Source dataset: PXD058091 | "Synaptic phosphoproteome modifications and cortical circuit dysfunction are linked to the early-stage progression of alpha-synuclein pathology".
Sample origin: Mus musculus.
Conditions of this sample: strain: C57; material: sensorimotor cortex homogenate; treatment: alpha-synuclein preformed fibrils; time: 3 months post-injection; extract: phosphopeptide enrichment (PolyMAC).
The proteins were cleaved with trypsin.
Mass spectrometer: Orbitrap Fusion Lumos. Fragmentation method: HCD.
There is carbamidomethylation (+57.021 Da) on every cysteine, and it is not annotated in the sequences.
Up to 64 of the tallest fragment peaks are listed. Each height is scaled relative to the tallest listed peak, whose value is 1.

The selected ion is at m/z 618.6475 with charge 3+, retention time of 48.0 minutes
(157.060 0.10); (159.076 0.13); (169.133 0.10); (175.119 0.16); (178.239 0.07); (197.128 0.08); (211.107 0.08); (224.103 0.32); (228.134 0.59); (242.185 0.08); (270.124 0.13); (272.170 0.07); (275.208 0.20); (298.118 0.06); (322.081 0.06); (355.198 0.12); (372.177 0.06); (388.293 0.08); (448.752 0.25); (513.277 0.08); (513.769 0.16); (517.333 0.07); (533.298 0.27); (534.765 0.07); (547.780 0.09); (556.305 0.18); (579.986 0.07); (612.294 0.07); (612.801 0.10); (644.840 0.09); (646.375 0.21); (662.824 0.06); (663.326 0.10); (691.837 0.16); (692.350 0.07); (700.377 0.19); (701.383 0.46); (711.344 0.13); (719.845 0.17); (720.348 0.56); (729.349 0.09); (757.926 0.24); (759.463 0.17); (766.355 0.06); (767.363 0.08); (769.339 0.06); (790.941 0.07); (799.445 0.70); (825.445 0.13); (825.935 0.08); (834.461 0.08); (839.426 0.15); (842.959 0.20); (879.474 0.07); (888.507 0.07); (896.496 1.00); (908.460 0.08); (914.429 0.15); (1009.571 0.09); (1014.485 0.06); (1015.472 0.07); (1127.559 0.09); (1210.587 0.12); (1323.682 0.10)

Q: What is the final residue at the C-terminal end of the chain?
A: K, lysine.

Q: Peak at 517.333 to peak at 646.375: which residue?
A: A gap of 129.042 fits glutamate (E), residue mass 129.043.

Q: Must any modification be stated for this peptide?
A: Yes. The peptide carries the following: phosphorylation on T3.

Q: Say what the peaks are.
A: y2 (275.21) | y3 (388.29) | y4 (517.33) | y5 (646.38) | y6 (759.46) | y7 (888.51) | y10^2+ (644.84) | y11^2+ (701.38) | y12^2+ (757.93) | b2 (159.08) | y13-98^2+ (799.45) | y13-18^2+ (839.43) | y14-98^2+ (842.96) | b3-18 (322.08) | b4-98 (355.20) | internal EEL (372.18)

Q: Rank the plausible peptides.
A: AST[Phospho]LLRDEELEEIKK
Match probability: 0.98

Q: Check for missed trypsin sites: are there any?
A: 2, after R6 and K14.

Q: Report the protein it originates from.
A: Calcineurin B homologous protein 1 (Chp1, P61022), residues 5 to 19.